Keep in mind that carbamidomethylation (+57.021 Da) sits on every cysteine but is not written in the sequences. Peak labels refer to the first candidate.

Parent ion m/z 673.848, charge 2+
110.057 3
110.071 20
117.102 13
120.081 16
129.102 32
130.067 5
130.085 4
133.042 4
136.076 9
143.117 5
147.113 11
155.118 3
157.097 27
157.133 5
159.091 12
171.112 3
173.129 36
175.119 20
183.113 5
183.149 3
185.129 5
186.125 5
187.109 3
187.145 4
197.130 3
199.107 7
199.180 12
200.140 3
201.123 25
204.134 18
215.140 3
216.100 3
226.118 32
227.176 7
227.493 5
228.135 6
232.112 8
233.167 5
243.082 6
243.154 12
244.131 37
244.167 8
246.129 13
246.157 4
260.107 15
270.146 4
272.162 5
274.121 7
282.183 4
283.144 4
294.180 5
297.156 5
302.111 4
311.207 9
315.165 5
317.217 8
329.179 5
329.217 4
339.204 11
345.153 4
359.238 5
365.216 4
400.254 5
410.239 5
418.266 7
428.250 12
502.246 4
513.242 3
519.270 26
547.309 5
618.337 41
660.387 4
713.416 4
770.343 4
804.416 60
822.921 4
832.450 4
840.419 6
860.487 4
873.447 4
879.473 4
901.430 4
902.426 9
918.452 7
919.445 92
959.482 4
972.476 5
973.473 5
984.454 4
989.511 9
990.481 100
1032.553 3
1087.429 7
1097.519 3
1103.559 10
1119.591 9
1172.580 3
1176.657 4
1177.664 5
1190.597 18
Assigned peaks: 175.119 -> y1 +R, 246.157 -> y2 +A, 359.238 -> y3 +L, 519.270 -> y4 +C, 618.337 -> y5 +V, 804.416 -> y6 +W, 919.445 -> y7 +N(+0.98), 990.481 -> y8 +A, 1103.559 -> y9 +L, 1190.597 -> y10 +S, 157.097 -> b2 +GV, 244.131 -> b3 +S, 428.250 -> b5 +LA, 1172.580 -> b11, 502.246 -> y4-NH3, 902.426 -> y7-NH3, 226.118 -> b3-H2O, 339.204 -> b4-H2O, 410.239 -> b5-H2O, 129.102 -> a2, 400.254 -> a5, 157.133 -> int LA-CO, 173.129 -> int SL-CO, 183.113 -> int SL-H2O, 185.129 -> int LA, 187.109 -> int VS, 201.123 -> int SL, 232.112 -> int VC-CO, 246.129 -> int CL-CO, 260.107 -> int VC, 272.162 -> int SLA, 274.121 -> int CL, 302.111 -> int N(+0.98)W, 133.042 -> imm(C(cam)), 159.091 -> imm(W)
Peptide matches: {"GVSLAN(+0.98)WVCLAR": "99%"}
Calculated mass: 1345.6813 Da; Share of listed intensity explained: 64%; Backbone bonds with an ion: 10 of 11; Neutral mass: 1345.681 Da

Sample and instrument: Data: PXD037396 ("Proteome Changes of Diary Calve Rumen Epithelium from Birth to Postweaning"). organism=Bos taurus. Sample conditions: strain: Holstein; material: rumen epithelium. Digest: trypsin. Instrument used: Q Exactive HF. Fragmentation used: HCD.